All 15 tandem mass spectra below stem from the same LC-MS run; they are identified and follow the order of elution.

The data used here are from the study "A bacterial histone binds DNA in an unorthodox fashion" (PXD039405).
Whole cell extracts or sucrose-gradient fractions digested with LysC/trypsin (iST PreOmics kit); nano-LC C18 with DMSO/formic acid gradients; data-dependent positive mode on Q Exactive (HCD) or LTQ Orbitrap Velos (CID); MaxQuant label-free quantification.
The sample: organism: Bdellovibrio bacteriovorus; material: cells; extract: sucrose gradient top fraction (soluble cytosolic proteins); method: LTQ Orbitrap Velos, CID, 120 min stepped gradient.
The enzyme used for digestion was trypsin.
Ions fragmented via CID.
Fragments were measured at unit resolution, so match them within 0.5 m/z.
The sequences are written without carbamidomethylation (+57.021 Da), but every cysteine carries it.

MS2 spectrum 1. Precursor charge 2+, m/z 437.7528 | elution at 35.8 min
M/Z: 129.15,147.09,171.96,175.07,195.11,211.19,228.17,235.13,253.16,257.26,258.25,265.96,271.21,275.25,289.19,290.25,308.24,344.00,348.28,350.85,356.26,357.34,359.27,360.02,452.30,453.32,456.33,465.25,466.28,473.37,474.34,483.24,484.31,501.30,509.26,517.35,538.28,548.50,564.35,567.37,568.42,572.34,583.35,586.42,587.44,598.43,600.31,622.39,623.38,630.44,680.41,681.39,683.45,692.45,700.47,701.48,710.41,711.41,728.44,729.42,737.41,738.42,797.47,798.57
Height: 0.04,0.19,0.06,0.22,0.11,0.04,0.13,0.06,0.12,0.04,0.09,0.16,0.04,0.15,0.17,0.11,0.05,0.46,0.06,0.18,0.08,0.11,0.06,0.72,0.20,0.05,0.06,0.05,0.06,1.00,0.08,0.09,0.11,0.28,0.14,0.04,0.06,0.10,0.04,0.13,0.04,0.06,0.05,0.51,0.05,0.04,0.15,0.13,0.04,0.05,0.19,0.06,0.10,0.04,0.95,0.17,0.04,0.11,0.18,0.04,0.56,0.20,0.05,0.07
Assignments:
- y2, 275.25
- y4, 473.37
- y5, 586.42
- y6, 700.47
- y6^2+, 350.85
- b2, 175.07
- b3, 289.19
- b5, 501.30
- b6, 600.31
- b7, 728.44
- y1-18, 129.15
- y2-18, 257.26
- y2-17, 258.25
- y3-18, 356.26
- y3-17, 357.34
- y4-17, 456.33
- y6-17, 683.45
- b3-18, 271.21
- b5-18, 483.24
- b5-17, 484.31
- b6-17, 583.35
- b7-18, 710.41
- b7-17, 711.41
- a6, 572.34
- a2 or y1, 147.09
- y4 M+1, 474.34
- y5 M+1, 587.44
- y6 M+1, 701.48
- b7 M+1, 729.42
Candidate sequences:
  SSNLVVQK (confidence 0.99)
Explained intensity: 54%

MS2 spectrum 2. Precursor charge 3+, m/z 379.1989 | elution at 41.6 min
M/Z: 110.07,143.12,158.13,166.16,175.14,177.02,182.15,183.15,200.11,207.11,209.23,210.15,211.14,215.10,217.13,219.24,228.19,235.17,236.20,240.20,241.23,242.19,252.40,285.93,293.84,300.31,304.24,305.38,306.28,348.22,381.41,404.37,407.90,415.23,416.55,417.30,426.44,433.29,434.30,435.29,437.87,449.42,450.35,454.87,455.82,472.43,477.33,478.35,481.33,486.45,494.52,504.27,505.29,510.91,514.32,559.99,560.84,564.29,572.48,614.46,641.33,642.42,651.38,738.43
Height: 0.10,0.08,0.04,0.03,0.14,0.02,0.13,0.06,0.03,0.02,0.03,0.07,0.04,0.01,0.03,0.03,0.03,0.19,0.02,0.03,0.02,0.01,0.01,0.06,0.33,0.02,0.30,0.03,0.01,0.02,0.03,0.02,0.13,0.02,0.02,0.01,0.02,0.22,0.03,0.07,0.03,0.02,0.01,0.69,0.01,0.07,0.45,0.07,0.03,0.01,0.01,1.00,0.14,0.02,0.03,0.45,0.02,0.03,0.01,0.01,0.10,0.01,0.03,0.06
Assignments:
- y1, 175.14
- y2, 304.24
- y3, 433.29
- y3^2+, 217.13
- y4, 504.27
- y5, 641.33
- y6, 738.43
- y7^2+, 426.44
- y8^2+, 454.87
- b2, 228.19
- b3^2+, 143.12
- b9^2+, 481.33
- y1-17, 158.13
- b2-18, 210.15
- b5-18, 477.33
- b8-18^2+, 407.90
- H immonium, 110.07
- y3 M+1, 434.30
- y4 M+1, 505.29
- y5 M+1, 642.42
Candidate sequences:
  QVGIPHAEER (confidence 0.99)
Explained intensity: 63%

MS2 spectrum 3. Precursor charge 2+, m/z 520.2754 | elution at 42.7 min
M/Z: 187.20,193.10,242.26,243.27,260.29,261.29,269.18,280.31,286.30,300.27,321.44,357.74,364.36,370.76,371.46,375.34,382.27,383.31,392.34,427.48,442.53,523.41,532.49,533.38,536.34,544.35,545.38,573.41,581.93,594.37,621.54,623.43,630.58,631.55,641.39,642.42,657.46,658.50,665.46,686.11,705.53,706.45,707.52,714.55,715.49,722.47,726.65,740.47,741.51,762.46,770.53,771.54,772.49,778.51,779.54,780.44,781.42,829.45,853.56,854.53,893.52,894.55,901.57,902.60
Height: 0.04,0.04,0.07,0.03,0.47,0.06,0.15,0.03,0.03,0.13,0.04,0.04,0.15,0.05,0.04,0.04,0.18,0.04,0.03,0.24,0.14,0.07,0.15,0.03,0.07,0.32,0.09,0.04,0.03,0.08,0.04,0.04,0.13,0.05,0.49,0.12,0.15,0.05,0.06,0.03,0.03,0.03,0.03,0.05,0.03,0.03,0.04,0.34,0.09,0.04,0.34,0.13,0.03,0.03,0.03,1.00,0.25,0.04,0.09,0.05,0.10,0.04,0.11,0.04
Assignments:
- y2, 260.29
- y3, 375.34
- y5, 641.39
- y6, 740.47
- y6^2+, 370.76
- y7, 853.56
- y7^2+, 427.48
- b2, 187.20
- b3, 300.27
- b5, 536.34
- b6, 665.46
- b7, 780.44
- b8, 893.52
- y2-18, 242.26
- y5-18, 623.43
- y6-18, 722.47
- b7-18, 762.46
- y5 M+1, 642.42
- y6 M+1, 741.51
- b7 M+1, 781.42
- y7 M+1, 854.53
- b8 M+1, 894.55
Candidate sequences:
  GEIVHEDLK (confidence 0.99)
Explained intensity: 55%

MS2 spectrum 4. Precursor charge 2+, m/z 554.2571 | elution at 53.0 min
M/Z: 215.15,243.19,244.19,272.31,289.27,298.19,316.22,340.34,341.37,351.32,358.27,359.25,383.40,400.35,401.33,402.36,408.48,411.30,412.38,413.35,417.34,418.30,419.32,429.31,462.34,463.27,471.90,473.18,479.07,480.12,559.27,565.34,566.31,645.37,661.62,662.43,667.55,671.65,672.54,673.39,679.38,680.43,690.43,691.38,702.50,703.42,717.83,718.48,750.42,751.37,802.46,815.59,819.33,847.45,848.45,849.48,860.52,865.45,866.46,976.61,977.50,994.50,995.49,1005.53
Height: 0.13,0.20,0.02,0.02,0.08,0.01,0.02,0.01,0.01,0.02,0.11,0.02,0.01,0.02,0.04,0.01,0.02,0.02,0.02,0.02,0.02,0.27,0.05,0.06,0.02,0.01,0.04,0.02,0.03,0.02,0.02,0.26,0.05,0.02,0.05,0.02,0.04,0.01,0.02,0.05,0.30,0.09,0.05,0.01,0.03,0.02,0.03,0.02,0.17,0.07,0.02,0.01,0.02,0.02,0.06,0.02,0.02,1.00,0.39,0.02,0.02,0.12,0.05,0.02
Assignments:
- y2, 289.27
- y3, 418.30
- y4, 565.34
- y5, 679.38
- y6, 750.42
- y7, 865.45
- y8, 994.50
- b2, 243.19
- b3, 358.27
- b4, 429.31
- b6, 690.43
- b7, 819.33
- y3-18, 400.35
- y7-18, 847.45
- y7-17, 848.45
- b6-17, 673.39
- a2, 215.15
- b3 M+1, 359.25
- y3 M+1, 419.32
- y4 M+1, 566.31
- y5 M+1, 680.43
- b6 M+1, 691.38
- y6 M+1, 751.37
- y7-17 M+1, 849.48
- y7 M+1, 866.46
- y8 M+1, 995.49
Candidate sequences:
  IEDANFENR (confidence 0.99)
Explained intensity: 82%

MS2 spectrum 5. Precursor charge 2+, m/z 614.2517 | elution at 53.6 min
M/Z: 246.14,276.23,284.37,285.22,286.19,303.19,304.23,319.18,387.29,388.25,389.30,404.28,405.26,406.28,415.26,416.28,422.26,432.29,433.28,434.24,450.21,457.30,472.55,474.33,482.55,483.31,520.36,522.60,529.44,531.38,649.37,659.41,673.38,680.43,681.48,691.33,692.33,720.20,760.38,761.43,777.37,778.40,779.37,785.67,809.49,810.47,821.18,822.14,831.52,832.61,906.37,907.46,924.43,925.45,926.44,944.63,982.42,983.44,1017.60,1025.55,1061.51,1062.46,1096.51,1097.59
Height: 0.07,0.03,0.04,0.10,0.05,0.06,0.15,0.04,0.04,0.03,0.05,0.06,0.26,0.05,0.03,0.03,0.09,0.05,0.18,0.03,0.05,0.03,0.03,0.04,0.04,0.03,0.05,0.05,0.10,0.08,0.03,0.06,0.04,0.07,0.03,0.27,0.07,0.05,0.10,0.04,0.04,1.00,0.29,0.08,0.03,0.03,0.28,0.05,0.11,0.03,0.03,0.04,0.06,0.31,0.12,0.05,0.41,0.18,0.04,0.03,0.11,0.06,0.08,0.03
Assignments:
- y2, 304.23
- y3, 433.28
- y5, 691.33
- y6, 778.40
- y7, 925.45
- y8, 982.42
- y9, 1096.51
- b2, 246.14
- b3, 303.19
- b4, 450.21
- b8, 924.43
- y3-18, 415.26
- y3-17, 416.28
- y5-18, 673.38
- y6-18, 760.38
- b3-18, 285.22
- b4-18, 432.29
- b6-17, 649.37
- b7-18, 777.37
- b8-18, 906.37
- a4, 422.26
- y3 M+1, 434.24
- y5 M+1, 692.33
- y6 M+1, 779.37
- y7 M+1, 926.44
- y8 M+1, 983.44
- y9 M+1, 1097.59
Candidate sequences:
  MNGFSEEEER (confidence 0.99)
Explained intensity: 63%

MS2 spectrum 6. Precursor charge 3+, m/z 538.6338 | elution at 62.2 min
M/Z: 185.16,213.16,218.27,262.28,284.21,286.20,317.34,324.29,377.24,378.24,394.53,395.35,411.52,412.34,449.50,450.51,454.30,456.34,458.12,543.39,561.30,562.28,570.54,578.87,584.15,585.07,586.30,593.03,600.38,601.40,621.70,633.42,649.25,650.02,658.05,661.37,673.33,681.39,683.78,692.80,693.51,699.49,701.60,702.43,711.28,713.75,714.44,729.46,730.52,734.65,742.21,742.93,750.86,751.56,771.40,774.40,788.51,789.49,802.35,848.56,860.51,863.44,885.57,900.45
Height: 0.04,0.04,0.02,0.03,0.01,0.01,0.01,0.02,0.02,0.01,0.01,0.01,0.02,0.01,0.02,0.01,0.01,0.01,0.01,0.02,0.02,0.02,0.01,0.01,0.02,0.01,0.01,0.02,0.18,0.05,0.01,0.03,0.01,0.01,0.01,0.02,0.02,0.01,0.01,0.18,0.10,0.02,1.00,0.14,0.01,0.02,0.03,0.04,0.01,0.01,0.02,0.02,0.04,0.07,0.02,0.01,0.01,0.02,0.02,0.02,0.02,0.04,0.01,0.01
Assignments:
- y2, 218.27
- y6, 600.38
- y7, 729.46
- y13^2+, 701.60
- y14^2+, 750.86
- b2, 213.16
- b6, 714.44
- b7, 771.40
- b11^2+, 593.03
- a2, 185.16
- y13-17^2+ or y13-18^2+, 692.80
- y6 M+1, 601.40
- y7 M+1, 730.52
Candidate sequences:
  LVSREEGNEGILVAK (confidence 0.99)
Explained intensity: 61%

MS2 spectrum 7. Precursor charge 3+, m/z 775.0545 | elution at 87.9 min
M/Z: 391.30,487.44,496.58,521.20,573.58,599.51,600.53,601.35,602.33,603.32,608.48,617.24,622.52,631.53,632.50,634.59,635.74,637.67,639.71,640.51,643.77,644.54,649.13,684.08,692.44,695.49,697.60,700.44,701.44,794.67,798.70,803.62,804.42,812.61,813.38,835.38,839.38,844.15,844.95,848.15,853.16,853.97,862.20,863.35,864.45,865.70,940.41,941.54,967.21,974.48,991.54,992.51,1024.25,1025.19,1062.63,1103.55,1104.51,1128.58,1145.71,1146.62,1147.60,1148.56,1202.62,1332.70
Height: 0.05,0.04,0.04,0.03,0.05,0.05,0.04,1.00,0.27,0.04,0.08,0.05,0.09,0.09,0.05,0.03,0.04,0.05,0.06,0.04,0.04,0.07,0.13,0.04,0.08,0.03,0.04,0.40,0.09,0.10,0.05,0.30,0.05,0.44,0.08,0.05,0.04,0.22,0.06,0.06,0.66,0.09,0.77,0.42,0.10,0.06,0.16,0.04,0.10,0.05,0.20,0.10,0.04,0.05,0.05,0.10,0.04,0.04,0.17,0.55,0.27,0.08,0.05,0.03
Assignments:
- y3, 391.30
- y5, 601.35
- y6, 700.44
- y8, 991.54
- y9, 1062.63
- y12^2+, 692.44
- b9, 940.41
- b10, 1103.55
- b12^2+, 631.53
- b13, 1332.70
- b15^2+, 812.61
- b16^2+, 862.20
- b18^2+, 967.21
- y8-17, 974.48
- y10-17, 1146.62
- y11-18, 1202.62
- b12-18^2+, 622.52
- b15-18^2+, 803.62
- b16-18^2+, 853.16
- y5 M+1, 602.33
- y6 M+1, 701.44
- b9 M+1, 941.54
- y8 M+1, 992.51
- b10 M+1, 1104.51
- y10-17 M+1, 1147.60
Candidate sequences:
  VVHTSTSEVYGTAQYVPIDEK (confidence 0.90)
Explained intensity: 68%

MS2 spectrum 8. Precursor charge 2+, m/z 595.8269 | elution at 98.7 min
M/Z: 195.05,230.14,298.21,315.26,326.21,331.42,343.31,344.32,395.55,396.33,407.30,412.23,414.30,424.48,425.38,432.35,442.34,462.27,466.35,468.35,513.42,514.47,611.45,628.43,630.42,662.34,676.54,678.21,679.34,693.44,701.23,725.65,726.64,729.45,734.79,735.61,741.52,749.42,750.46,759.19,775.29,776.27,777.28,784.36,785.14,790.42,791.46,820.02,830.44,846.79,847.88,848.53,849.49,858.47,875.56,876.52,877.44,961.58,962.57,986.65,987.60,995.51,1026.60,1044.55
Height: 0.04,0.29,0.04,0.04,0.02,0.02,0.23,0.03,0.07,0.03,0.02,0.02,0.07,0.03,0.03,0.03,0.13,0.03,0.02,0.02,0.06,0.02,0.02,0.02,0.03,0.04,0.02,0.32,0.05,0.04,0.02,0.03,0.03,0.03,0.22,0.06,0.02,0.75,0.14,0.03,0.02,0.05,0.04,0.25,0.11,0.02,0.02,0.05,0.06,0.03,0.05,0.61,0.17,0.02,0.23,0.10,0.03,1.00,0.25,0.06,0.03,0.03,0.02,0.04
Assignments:
- y4, 432.35
- y6, 678.21
- y7, 749.42
- y8, 848.53
- y9, 961.58
- b2, 230.14
- b3, 343.31
- b4, 442.34
- b5, 513.42
- b6, 628.43
- b10, 1044.55
- y8-18, 830.44
- b3-17, 326.21
- b10-18, 1026.60
- a3, 315.26
- b5 M+1, 514.47
- y6 M+1, 679.34
- y7 M+1, 750.46
- y8 M+1, 849.49
- y9 M+1, 962.57
Candidate sequences:
  TQLVADMTALK (confidence 0.99)
Explained intensity: 66%

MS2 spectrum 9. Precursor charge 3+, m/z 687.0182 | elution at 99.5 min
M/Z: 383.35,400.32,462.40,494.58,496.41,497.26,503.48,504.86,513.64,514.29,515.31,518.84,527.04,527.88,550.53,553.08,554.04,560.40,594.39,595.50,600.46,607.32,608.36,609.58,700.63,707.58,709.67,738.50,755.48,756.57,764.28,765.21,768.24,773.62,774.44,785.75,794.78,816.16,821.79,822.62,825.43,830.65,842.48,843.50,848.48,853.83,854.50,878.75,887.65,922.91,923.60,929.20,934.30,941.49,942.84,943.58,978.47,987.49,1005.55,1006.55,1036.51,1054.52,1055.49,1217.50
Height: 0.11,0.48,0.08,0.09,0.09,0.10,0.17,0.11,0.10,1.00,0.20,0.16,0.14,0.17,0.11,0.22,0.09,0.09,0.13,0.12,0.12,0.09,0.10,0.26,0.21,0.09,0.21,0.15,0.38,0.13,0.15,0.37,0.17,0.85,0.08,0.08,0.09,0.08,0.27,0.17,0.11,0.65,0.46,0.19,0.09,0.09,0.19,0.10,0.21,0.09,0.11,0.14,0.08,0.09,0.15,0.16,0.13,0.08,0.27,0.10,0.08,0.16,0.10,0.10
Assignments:
- y3, 400.32
- y4, 514.29
- y6, 755.48
- y7, 842.48
- y8, 1005.55
- y8^2+, 503.48
- b8, 854.50
- b9, 941.49
- b10, 1054.52
- b10^2+, 527.88
- b11^2+, 609.58
- b13^2+, 709.67
- b14^2+, 773.62
- b15^2+, 830.65
- y4-17, 497.26
- y7-17, 825.43
- y8-18, 987.49
- b10-18, 1036.51
- b10-18^2+, 518.84
- b11-18^2+, 600.46
- y4 M+1, 515.31
- y6 M+1, 756.57
- y7 M+1, 843.50
- y8 M+1, 1006.55
- b10 M+1, 1055.49
Candidate sequences:
  AVHNGVEFSLYSIQNPQR (confidence 0.99)
Explained intensity: 57%

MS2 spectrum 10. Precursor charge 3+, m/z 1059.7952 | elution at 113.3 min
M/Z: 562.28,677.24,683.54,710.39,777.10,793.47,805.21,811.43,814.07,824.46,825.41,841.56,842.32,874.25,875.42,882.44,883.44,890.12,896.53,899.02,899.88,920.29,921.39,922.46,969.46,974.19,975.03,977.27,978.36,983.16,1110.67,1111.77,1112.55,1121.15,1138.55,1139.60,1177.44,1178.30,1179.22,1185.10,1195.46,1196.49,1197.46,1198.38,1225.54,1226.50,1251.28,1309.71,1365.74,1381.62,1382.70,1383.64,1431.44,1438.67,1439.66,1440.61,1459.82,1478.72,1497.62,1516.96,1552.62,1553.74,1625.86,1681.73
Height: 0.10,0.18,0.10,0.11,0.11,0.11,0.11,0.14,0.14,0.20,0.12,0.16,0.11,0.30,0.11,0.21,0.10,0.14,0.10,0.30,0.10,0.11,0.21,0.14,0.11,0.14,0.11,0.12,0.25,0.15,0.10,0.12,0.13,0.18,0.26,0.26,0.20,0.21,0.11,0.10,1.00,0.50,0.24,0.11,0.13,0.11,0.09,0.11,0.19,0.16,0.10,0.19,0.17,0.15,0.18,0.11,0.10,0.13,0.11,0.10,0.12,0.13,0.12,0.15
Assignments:
- y5, 562.28
- y6, 677.24
- y7, 824.46
- y10, 1138.55
- y11, 1195.46
- y12, 1381.62
- y13, 1438.67
- y14, 1552.62
- y14^2+, 777.10
- y15, 1681.73
- y15^2+, 841.56
- y18^2+, 977.27
- b6, 710.39
- b7, 811.43
- b8, 882.44
- b10, 1110.67
- b13, 1383.64
- b15, 1625.86
- b17^2+, 899.02
- b23^2+, 1251.28
- y8-17, 921.39
- b14-18, 1478.72
- b17-18^2+, 890.12
- b18-18^2+, 983.16
- b22^2+ or y11-18, 1177.44
- b11 or y23-18^2+, 1225.54
- y7 M+1, 825.41
- b8 M+1, 883.44
- y8-17 M+1, 922.46
- y11 M+1, 1196.49
- y12 M+1, 1382.70
- y14 M+1, 1553.74
Candidate sequences:
  IAHECVTAIDDGTIENGWGSLNM(ox)DDEGNK (confidence 0.99)
Explained intensity: 57%

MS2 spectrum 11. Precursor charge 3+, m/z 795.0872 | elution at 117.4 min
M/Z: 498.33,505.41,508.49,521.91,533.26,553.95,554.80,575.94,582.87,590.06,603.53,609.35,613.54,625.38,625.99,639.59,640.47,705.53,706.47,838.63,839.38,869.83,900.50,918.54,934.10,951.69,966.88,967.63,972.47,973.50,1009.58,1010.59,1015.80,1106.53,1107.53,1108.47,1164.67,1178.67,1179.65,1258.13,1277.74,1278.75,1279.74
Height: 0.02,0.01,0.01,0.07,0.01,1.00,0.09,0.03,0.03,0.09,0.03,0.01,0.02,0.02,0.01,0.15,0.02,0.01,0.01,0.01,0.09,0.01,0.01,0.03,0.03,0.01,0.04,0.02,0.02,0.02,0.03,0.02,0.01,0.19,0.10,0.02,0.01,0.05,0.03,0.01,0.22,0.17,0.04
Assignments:
- y9, 1009.58
- y10, 1106.53
- y10^2+, 553.95
- y11^2+, 603.53
- b9, 918.54
- b11, 1178.67
- b11^2+, 590.06
- b12, 1277.74
- b12^2+, 639.59
- y15-17^2+, 839.38
- y9 M+1, 1010.59
- y10 M+1, 1107.53
- b11 M+1, 1179.65
- b12 M+1, 1278.75
Candidate sequences:
  VLVLHGAIDPYVPPAEVDGFM(ox)K (confidence 0.90)
Explained intensity: 77%

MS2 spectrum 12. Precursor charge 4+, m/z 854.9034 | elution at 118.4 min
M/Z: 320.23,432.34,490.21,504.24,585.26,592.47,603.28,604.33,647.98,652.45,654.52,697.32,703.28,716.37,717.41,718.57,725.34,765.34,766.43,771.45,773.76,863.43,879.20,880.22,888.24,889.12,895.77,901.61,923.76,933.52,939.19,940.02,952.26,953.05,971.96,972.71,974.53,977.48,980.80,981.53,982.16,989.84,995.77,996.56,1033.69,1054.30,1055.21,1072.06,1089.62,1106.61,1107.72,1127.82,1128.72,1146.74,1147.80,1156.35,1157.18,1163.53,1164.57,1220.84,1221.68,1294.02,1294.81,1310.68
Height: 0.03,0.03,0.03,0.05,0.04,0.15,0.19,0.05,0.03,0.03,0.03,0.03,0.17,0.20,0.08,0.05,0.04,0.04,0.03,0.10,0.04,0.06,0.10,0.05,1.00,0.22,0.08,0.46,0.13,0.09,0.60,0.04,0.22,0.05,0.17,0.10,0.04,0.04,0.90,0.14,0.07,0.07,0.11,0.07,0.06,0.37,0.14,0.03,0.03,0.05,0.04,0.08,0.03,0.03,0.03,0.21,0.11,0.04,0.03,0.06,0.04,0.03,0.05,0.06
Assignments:
- y17^2+, 888.24
- y17^3+, 592.47
- y18^2+, 923.76
- y19^2+, 952.26
- y20^2+, 980.80
- y21^2+, 1054.30
- y21^3+, 703.28
- y22^2+, 1127.82
- y23^2+, 1156.35
- y23^3+, 771.45
- y24^2+, 1220.84
- y25^2+, 1294.02
- y27^3+, 939.19
- y29^3+, 995.77
- b3, 320.23
- b5, 504.24
- b6, 603.28
- b7, 716.37
- b9, 977.48
- b10, 1106.61
- b11, 1163.53
- b12, 1310.68
- y17-18^2+, 879.20
- b6-18, 585.26
- b6 M+1, 604.33
- b7 M+1, 717.41
- b10 M+1, 1107.72
- b11 M+1, 1164.57
Candidate sequences:
  M(ox)GDIAVINFEGFM(ox)GGAPLENGSGTDHHLELGAK (confidence 0.90)
Explained intensity: 66%

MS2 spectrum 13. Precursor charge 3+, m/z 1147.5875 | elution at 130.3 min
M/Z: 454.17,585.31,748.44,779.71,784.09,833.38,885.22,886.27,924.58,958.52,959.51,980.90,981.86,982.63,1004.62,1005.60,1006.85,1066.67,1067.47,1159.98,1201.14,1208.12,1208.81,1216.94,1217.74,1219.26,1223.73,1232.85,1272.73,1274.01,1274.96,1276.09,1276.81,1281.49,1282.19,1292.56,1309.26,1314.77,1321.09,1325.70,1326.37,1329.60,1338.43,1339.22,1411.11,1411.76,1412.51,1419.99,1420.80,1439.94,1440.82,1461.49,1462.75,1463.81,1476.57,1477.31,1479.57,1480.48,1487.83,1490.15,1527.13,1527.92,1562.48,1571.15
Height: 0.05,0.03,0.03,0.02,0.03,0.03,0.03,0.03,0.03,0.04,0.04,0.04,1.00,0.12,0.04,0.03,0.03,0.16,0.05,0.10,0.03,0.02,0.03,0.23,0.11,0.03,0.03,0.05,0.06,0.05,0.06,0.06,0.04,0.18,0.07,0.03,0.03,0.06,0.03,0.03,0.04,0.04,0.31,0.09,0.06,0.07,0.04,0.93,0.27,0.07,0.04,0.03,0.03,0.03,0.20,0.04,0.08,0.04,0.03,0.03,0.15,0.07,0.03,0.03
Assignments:
- y8, 1004.62
- y16^2+, 981.86
- y18^2+, 1066.67
- y20^2+, 1159.98
- y21^2+, 1216.94
- y23^2+, 1338.43
- y24^2+, 1419.99
- y25^2+, 1476.57
- y27^2+, 1562.48
- b14, 1479.57
- b22^2+, 1219.26
- b6-18, 585.31
- b12-17, 1292.56
- y22^2+ or a12, 1281.49
- y26^2+ or b27^2+, 1527.13
- y8 M+1, 1005.60
- b14 M+1, 1480.48
Candidate sequences:
  EGMATIYNENGEAVPVTVLRYEPWFVSQIK (confidence 0.90)
Explained intensity: 61%

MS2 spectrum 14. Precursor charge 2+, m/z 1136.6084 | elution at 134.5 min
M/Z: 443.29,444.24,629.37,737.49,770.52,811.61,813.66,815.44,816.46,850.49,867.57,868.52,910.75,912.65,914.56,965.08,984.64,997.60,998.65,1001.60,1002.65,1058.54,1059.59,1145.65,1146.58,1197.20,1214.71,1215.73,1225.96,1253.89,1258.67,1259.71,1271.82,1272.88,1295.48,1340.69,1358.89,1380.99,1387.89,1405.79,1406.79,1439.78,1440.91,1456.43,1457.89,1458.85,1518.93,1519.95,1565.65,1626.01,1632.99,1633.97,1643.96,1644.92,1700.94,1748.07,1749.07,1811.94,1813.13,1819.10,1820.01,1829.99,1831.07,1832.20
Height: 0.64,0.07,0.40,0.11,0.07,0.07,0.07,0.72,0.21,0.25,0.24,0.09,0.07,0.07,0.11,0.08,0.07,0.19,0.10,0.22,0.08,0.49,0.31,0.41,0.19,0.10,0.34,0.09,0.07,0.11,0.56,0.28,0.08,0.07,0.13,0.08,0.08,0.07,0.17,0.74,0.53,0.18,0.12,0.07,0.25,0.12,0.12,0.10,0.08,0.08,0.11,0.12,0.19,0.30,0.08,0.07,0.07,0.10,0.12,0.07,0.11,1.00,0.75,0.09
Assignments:
- y4, 443.29
- y6, 629.37
- y7, 815.44
- y8, 914.56
- y9, 1001.60
- y10, 1058.54
- y11, 1145.65
- y12, 1258.67
- y13, 1405.79
- y14, 1518.93
- y15, 1632.99
- y16, 1748.07
- y17, 1819.10
- b9, 867.57
- b12, 1214.71
- b13, 1271.82
- b14, 1358.89
- b15, 1457.89
- b16, 1643.96
- b17, 1700.94
- b18, 1829.99
- y9-17, 984.64
- b8-17, 737.49
- b9-17, 850.49
- b10-17, 997.60
- b14-18, 1340.69
- b15-18, 1439.78
- b16-18, 1626.01
- b18-18, 1811.94
- y4 M+1, 444.24
- y7 M+1, 816.46
- b9 M+1, 868.52
- b10-17 M+1, 998.65
- y9 M+1, 1002.65
- y10 M+1, 1059.59
- y11 M+1, 1146.58
- b12 M+1, 1215.73
- y12 M+1, 1259.71
- b13 M+1, 1272.88
- y13 M+1, 1406.79
- b15-18 M+1, 1440.91
- b15 M+1, 1458.85
- y14 M+1, 1519.95
- y15 M+1, 1633.97
- y16 M+1, 1749.07
- b18 M+1, 1831.07
Candidate sequences:
  GGLILADNIFLSGSVWGEPAQK (confidence 0.99)
Explained intensity: 86%

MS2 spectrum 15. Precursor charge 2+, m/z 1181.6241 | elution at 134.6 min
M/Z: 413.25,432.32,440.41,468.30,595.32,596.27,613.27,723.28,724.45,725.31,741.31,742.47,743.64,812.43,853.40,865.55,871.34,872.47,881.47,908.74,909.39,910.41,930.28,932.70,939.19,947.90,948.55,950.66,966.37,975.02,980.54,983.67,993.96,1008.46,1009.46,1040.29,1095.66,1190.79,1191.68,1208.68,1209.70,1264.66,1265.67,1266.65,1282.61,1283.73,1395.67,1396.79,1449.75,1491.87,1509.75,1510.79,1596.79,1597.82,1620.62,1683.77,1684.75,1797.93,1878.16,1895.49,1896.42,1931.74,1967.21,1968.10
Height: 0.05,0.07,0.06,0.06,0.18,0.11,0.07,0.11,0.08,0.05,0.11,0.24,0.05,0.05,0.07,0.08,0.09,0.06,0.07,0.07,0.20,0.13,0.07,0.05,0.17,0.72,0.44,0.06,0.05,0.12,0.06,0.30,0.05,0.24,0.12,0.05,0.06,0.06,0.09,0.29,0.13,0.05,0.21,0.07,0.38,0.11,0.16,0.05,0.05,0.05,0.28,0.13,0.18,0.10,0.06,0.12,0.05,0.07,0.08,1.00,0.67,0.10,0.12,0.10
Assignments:
- y3, 432.32
- y4, 595.32
- y5, 742.47
- y6, 871.34
- y9, 1282.61
- y10, 1395.67
- y11, 1509.75
- y12, 1596.79
- y13, 1683.77
- y14, 1797.93
- y15^2+, 947.90
- y16^2+, 983.67
- b5, 468.30
- b12, 1208.68
- b14, 1491.87
- y9-18, 1264.66
- y9-17, 1265.67
- y15-18^2+, 939.19
- b12-18, 1190.79
- b12-17, 1191.68
- a5, 440.41
- y5 M+1, 743.64
- y6 M+1, 872.47
- b12 M+1, 1209.70
- y9-17 M+1, 1266.65
- y9 M+1, 1283.73
- y10 M+1, 1396.79
- y11 M+1, 1510.79
- y12 M+1, 1597.82
- y13 M+1, 1684.75
Candidate sequences:
  LGLLAPNSSNLQPWEFYWVK (confidence 0.99)
Explained intensity: 49%